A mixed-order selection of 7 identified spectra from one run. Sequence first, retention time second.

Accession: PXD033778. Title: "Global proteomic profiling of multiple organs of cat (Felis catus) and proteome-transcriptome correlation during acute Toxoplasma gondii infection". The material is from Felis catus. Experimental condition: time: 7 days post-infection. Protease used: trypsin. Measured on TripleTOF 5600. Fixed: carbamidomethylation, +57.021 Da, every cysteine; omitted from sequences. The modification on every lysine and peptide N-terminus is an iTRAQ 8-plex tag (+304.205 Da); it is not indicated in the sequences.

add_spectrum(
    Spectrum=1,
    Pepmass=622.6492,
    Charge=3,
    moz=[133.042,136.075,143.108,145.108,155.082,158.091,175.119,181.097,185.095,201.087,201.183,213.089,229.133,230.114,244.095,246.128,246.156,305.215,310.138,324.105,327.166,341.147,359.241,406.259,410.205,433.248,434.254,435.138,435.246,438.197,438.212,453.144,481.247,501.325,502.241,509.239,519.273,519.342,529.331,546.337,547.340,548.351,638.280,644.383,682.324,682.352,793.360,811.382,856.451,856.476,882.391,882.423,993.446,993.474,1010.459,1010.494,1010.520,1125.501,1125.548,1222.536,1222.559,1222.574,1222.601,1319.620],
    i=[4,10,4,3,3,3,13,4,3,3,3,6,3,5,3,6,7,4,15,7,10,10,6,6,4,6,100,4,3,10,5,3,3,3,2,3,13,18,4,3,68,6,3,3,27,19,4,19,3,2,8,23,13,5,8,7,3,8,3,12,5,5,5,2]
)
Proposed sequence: ELPPDQAEYCIAR - very strong, 99%
Peak identities:
imm C(cam): 133.042
imm Y: 136.075
y1-17: 158.091
y1: 175.119
internal AE: 201.087
internal PD: 213.089
y2-17: 229.133
internal DQ: 244.095
y2: 246.156
intact tag: 305.215
internal PPD: 310.138
internal PDQ: 341.147
y3: 359.241
a1: 406.259
b1: 434.254
internal PPDQ: 438.197
internal EYC: 453.144
y4-17: 502.241
internal PPDQA: 509.239
y4: 519.273
a2: 519.342
b2-18: 529.331
b2: 547.340
internal PPDQAE: 638.280
b3: 644.383
y5: 682.324
y6-18: 793.360
y6: 811.382
b5: 856.476
y7: 882.423
y8-17: 993.446
y8: 1010.459
y9: 1125.501
y10: 1222.559
y11: 1319.620
RT: 28.7 min

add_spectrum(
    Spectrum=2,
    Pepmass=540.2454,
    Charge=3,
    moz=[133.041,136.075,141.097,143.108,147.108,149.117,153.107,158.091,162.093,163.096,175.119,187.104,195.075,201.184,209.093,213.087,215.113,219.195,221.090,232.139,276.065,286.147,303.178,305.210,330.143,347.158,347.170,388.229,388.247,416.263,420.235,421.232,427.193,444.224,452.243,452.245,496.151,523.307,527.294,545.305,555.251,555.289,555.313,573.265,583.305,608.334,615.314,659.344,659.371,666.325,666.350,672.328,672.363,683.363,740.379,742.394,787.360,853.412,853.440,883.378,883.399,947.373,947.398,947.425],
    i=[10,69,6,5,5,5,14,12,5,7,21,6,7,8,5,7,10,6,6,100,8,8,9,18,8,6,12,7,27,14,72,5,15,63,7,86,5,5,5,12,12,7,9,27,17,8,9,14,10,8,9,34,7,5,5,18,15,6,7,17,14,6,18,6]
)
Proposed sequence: M(ox)YGCDVEPDGR - very strong, 99%
Peak identities:
imm Y: 136.075
y1-17: 158.091
y1: 175.119
internal PD: 213.087
y2-17: 215.113
y2: 232.139
internal CD: 276.065
y3-17: 330.143
y3: 347.170
y4-17: 427.193
y4: 444.224
b1: 452.245
internal YGCD: 496.151
y5-18: 555.251
y5: 573.265
b3-64: 608.334
b2: 615.314
b3: 672.328
y7: 787.360
b5-64: 883.399
b5: 947.398
RT: 18.1 min

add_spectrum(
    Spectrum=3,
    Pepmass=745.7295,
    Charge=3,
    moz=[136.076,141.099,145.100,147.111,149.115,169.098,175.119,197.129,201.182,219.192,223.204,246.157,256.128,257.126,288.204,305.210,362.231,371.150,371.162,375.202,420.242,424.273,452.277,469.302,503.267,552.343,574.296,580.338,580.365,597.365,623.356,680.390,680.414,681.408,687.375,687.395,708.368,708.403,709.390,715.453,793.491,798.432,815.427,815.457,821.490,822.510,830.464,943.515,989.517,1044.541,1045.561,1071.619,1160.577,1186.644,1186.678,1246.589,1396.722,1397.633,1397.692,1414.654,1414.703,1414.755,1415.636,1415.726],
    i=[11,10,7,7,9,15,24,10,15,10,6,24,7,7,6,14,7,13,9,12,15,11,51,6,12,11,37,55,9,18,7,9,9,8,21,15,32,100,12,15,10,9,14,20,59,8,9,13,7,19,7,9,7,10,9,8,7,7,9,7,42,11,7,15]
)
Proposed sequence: FQQIPASDTQQLAQEAR - very strong, 99%
Peak identities:
internal PA: 169.098
y1: 175.119
y2: 246.157
internal PAS: 256.128
internal QQ: 257.126
y3: 375.202
b1: 452.277
y4: 503.267
a2: 552.343
y5: 574.296
b2: 580.338
a3: 680.414
y6: 687.375
b3: 708.403
a4: 793.491
y7: 815.427
b4: 821.490
y9: 1044.541
y11: 1246.589
y13-17: 1397.692
y13: 1414.703
RT: 32.1 min

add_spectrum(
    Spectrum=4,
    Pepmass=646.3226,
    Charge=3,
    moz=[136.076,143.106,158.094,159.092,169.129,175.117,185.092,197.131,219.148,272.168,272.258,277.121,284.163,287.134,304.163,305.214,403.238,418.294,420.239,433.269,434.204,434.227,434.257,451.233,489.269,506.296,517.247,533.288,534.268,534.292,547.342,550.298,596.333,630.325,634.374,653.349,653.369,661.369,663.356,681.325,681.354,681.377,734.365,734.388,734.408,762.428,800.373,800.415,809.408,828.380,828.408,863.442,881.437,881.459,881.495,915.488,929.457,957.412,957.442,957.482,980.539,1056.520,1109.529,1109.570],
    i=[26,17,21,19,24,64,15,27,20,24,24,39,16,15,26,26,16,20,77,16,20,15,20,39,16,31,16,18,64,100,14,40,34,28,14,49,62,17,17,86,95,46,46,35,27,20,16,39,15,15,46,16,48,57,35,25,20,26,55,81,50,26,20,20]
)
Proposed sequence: DNFFEVFSPVFER - very strong, 99%
Peak identities:
y1-17: 158.094
y1: 175.117
internal SP: 185.092
internal PV: 197.131
internal FE: 277.121
internal SPV: 284.163
y2-17: 287.134
y2: 304.163
intact tag: 305.214
b1: 420.239
y3-17: 434.204
y3: 451.233
a2: 506.296
b2-17: 517.247
b2: 534.292
y4: 550.298
y5-17: 630.325
a3: 653.349
b3: 681.354
y6: 734.388
b4: 828.408
y7-18: 863.442
y7: 881.459
y8: 980.539
b6: 1056.520
y9: 1109.570
RT: 52.1 min

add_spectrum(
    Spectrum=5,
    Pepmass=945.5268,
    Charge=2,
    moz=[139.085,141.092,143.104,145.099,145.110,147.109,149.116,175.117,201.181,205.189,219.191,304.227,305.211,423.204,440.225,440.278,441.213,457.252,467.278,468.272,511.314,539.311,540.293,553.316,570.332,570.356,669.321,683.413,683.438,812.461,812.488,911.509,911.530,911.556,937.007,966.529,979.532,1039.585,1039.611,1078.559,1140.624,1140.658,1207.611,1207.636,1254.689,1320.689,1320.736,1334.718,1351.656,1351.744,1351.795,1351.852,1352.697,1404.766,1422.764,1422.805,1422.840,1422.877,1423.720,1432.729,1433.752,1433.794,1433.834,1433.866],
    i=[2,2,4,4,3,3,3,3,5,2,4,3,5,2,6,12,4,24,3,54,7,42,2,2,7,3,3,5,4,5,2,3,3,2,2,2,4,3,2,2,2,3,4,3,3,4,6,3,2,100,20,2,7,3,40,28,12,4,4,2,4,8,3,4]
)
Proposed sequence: YAPNTQVEILPQGR - very strong, 99%
Peak identities:
y1: 175.117
intact tag: 305.211
y4-17: 440.225
a1: 440.278
y4: 457.252
b1: 468.272
a2: 511.314
b2: 539.311
y5-17: 553.316
y5: 570.332
internal PNTQVE: 669.321
y6: 683.413
y7: 812.461
y8: 911.530
parent-17^2: 937.007
b6: 979.532
y9: 1039.585
y10: 1140.624
b8: 1207.636
y11: 1254.689
b9: 1320.689
y12-17: 1334.718
y12: 1351.744
y13-18: 1404.766
y13: 1422.764
b10: 1433.794
RT: 30.4 min

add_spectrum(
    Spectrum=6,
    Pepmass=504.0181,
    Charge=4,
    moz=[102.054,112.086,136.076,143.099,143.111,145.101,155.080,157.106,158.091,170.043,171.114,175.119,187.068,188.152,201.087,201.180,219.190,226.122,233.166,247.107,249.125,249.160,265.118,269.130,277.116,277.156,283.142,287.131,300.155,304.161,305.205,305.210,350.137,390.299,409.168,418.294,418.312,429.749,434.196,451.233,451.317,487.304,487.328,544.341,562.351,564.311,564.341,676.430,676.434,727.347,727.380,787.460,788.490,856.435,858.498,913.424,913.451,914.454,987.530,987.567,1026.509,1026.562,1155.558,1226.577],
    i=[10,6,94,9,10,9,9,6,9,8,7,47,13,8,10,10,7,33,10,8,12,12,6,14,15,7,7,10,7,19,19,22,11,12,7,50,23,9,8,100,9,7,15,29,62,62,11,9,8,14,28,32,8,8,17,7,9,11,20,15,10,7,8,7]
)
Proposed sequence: LSGPQAELGEYLFER - very strong, 99%
Peak identities:
imm E: 102.054
imm R-17: 112.086
imm Y: 136.076
internal GP: 155.080
y1-17: 158.091
internal LG: 171.114
y1: 175.119
internal AE: 201.087
y3^2: 226.122
internal FE-28: 249.125
internal YL-28: 249.160
internal FE: 277.116
internal YL: 277.156
internal GPQ: 283.142
y2-17: 287.131
internal ELG: 300.155
y2: 304.161
intact tag: 305.210
internal GEY: 350.137
a1: 390.299
b1: 418.294
y3-17: 434.196
y3: 451.233
b2-18: 487.328
b3-18: 544.341
b3: 562.351
y4: 564.311
y5: 727.380
b5: 787.460
y6: 856.435
b6: 858.498
y7: 913.451
b7: 987.530
y8: 1026.509
y9: 1155.558
RT: 45.3 min

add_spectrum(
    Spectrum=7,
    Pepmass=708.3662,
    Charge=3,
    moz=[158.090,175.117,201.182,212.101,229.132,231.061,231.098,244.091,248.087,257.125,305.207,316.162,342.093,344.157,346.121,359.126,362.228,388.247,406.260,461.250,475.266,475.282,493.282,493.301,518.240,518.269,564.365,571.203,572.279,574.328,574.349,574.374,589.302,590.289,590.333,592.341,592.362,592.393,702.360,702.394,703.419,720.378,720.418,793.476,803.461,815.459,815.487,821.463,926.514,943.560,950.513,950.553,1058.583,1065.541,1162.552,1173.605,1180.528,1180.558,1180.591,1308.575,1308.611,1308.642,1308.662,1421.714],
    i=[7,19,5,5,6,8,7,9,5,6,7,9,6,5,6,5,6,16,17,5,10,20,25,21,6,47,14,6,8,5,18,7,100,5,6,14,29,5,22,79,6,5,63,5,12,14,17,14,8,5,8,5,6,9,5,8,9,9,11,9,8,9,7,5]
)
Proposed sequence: TSVQTEDDQLIAGQSAR - very strong, 99%
Peak identities:
y1-17: 158.090
y1: 175.117
y2-17: 229.132
internal DD: 231.061
internal TE: 231.098
internal DQ: 244.091
internal AGQ: 257.125
y3-17: 316.162
internal AGQS: 344.157
b1: 406.260
y4: 461.250
b2-18: 475.282
b2: 493.301
y5: 518.269
a3: 564.365
y6-17: 572.279
b3-18: 574.349
y6: 589.302
b3: 592.362
parent-18^3: 702.360
y7: 702.394
b4: 720.418
a5: 793.476
b5-18: 803.461
y8: 815.487
b5: 821.463
y9-17: 926.514
b6: 950.513
b7: 1065.541
b8-18: 1162.552
y11: 1173.605
b8: 1180.558
b9: 1308.611
b10: 1421.714
RT: 26.1 min